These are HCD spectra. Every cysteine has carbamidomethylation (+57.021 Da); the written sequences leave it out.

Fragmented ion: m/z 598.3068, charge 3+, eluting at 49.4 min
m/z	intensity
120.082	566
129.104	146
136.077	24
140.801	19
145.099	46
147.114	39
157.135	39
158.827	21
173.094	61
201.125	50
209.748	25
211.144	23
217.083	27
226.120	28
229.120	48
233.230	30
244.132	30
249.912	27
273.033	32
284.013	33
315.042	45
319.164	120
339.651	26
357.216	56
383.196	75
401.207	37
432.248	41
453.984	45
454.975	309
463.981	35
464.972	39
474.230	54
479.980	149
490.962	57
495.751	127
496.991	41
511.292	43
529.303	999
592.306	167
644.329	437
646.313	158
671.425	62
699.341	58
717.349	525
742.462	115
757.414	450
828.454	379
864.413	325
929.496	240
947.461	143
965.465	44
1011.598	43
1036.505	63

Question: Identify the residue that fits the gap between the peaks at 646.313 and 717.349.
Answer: Delta = 71.036; match: alanine (A) (residue mass 71.037).

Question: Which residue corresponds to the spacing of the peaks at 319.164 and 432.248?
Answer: Gap of 113.084 observed, consistent with residue mass 113.084 for leucine or isoleucine (L/I).

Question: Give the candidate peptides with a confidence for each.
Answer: KDISSDAFTALDPLGDK
Est. probability: 99%

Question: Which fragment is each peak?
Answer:
y5+ 529.30
Imm-F 120.08
b7+ 717.35
y7+ 757.41
y6+ 644.33
y8+ 828.45
b8+ 864.41
y9+ 929.50
parent-H2O+++ 592.31
b6+ 646.31
y1-H2O+ 129.10
b9-H2O+ 947.46
y3+ 319.16
int(DPLG) 383.20
b10+ 1036.51
int(TA) 173.09
b7-H2O+ 699.34
b3+ 357.22
b9-H2O++ 474.23
int(IS) 201.13
int(DI) 229.12
int(TA-CO) 145.10
b9+ 965.47
y5-H2O+ 511.29
y4+ 432.25
y1+ 147.11
int(TALD) 401.21
b2+ 244.13
b2-H2O+ 226.12
int(PL) 211.14

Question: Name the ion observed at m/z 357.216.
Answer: The peak at m/z 357.216 is b3+: the first 3 residues (KDI), charge 1+.

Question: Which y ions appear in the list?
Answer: y1, y3, y4, y5, y6, y7, y8 and y9.

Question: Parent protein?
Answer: Disabled homolog 2 (DAB2, P98082), residues 630 to 646.